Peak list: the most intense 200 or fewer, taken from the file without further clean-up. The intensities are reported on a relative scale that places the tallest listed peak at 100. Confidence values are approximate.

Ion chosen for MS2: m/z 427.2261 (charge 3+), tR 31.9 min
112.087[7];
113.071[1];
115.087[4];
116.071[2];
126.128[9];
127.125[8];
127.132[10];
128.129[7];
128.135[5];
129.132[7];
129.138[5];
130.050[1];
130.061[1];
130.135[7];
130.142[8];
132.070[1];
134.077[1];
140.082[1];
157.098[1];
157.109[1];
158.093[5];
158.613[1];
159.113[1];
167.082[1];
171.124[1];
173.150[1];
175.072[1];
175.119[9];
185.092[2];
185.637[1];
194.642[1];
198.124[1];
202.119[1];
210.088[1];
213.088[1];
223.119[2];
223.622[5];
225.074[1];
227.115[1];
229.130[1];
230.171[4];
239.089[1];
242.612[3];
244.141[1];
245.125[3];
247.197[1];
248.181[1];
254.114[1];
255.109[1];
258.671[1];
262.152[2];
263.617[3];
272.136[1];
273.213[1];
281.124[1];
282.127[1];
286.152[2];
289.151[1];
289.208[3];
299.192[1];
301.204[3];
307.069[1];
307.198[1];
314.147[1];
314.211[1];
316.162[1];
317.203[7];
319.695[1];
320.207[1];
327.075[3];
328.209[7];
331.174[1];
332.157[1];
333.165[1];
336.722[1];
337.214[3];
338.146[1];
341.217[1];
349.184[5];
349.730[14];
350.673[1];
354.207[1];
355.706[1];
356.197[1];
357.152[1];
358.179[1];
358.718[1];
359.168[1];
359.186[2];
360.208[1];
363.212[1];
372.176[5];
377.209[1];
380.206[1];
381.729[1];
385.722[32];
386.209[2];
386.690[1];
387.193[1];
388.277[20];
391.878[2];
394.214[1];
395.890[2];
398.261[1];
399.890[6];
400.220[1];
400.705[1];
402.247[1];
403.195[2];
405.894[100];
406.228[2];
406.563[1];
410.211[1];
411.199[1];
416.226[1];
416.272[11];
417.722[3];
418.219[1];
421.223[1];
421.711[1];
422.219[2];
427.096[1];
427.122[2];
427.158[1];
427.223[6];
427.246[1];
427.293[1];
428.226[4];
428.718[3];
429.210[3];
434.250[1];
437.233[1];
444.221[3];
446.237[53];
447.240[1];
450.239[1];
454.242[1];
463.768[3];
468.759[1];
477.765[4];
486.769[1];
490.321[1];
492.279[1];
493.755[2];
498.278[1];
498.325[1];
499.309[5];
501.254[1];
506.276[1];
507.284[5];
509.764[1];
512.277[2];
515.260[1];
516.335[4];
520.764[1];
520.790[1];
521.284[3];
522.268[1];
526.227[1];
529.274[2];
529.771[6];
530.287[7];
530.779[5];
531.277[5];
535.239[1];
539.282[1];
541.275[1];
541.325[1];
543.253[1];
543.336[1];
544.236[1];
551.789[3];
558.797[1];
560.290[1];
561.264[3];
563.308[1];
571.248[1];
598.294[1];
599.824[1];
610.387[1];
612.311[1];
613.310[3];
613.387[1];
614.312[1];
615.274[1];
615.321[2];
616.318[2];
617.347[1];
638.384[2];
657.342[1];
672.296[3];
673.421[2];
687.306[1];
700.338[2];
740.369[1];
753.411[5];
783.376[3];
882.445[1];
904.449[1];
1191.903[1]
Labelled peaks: 175.119 = y1, 262.152 = y2, 349.184 = y3, 446.237 = y4, 223.622 = y4(2+), 561.264 = y5, 359.186 = y6(2+), 317.203 = b1, 416.272 = b2, 563.308 = b3, 360.208 = b4(2+), 417.722 = b5(2+), 509.764 = b7(2+), 157.109 = y1-18, 158.093 = y1-17, 244.141 = y2-18, 245.125 = y2-17, 331.174 = y3-18, 332.157 = y3-17, 428.226 = y4-18, 429.210 = y4-17, 543.253 = y5-18, 544.236 = y5-17, 700.338 = y6-17, 350.673 = y6-17(2+), 398.261 = b2-18, 499.309 = b3-64, 501.254 = b7-17(2+), 289.208 = a1, 388.277 = a2, 405.894 = parent-64(3+), 421.223 = parent-18(3+), 427.223 = parent(3+), 112.087 = imm. R-17, 230.171 = tag ion, 126.128 = tag reporter, 127.125 = tag reporter, 127.132 = tag reporter, 128.129 = tag reporter, 128.135 = tag reporter, 129.132 = tag reporter, 129.138 = tag reporter, 130.135 = tag reporter, 130.142 = tag reporter, 406.228 = parent-64(3+) M+1, 406.563 = parent-64(3+) M+2, 447.240 = y4 M+1
Putative peptide: (+229.16)-SVM(+15.99)RDPSSR - 0.99
Modified residues: a TMT 6/10/11-plex tag on the N-terminus and oxidation on M3; Formula: C48[13C]4H91N16[15N]O18S; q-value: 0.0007; Measured neutral mass: 1278.656 Da

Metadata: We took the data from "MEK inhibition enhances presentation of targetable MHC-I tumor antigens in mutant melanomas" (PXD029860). The sample under study is from Homo sapiens. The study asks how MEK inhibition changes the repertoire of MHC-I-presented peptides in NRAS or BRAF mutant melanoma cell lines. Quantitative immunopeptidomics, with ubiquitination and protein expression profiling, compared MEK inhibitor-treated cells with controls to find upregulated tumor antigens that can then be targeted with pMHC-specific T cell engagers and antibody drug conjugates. MHC-I peptide immunoprecipitation from melanoma cell lines treated with MEK inhibitors (binimetinib or trametinib), multiplexed quantitative LC-MS/MS on Orbitrap Q Exactive HF-X or Orbitrap Exploris 480. Sample details: strain: SK-MEL-28; material: melanoma cells. The sample was digested using trypsin. Recorded with HCD fragmentation (instrument: Orbitrap Exploris 480).